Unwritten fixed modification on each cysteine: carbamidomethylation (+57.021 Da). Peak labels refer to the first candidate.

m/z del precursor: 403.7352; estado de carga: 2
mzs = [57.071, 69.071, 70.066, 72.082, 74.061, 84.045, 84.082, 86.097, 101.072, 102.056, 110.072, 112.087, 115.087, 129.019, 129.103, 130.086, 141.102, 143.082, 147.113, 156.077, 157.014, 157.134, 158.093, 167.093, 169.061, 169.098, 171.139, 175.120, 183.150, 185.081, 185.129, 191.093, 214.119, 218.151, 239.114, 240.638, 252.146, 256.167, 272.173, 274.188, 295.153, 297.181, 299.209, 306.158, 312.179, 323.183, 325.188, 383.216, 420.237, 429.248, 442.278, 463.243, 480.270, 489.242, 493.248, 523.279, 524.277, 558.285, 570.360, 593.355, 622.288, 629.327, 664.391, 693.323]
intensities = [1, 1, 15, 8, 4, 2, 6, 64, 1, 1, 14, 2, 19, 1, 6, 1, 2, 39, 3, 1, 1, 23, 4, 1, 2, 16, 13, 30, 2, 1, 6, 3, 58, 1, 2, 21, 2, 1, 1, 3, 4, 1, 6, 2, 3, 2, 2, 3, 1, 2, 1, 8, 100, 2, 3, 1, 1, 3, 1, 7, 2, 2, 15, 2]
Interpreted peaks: 480.27 [y(4)], 86.10 [imm L/I], 214.12 [b(3)], 143.08 [b(2)], 175.12 [y(1)], 157.13 [int. AI-CO], 240.64 [y(4)^2], 115.09 [a(2)], 169.10 [int. PA], 664.39 [y(6)], 70.07 [imm P], 110.07 [imm H], 463.24 [y(4)-NH3], 593.36 [y(5)], 185.13 [int. AI], 295.15 [y(2)-NH3], 158.09 [y(1)-NH3], 383.22 [y(3)], 312.18 [y(2)], 306.16 [int. PAH], 112.09 [imm R-NH3], 141.10 [int. PA-CO], 256.17 [int. AAI], 297.18 [y(5)^2]
Shortlist:
  AAAIPAHR (very strong, 99%)
Mods: none; Molecular formula: C35H59N13O9; Precursor mass error: -0.0 ppm; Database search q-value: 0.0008; Organism: Streptomyces rimosus; Neutral mass: 805.456 Da

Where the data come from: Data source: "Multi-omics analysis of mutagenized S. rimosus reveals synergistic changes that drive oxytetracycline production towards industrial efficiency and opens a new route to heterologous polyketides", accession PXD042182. The biological material was derived from Streptomyces rimosus subsp. rimosus. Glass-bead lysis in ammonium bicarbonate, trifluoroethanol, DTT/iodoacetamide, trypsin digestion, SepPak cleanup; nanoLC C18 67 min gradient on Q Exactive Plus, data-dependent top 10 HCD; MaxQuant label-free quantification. The sample: material: cells. Digestion was done with trypsin. Multiply charged fragments may be listed at their singly charged m/z, since the data were charge-deconvoluted.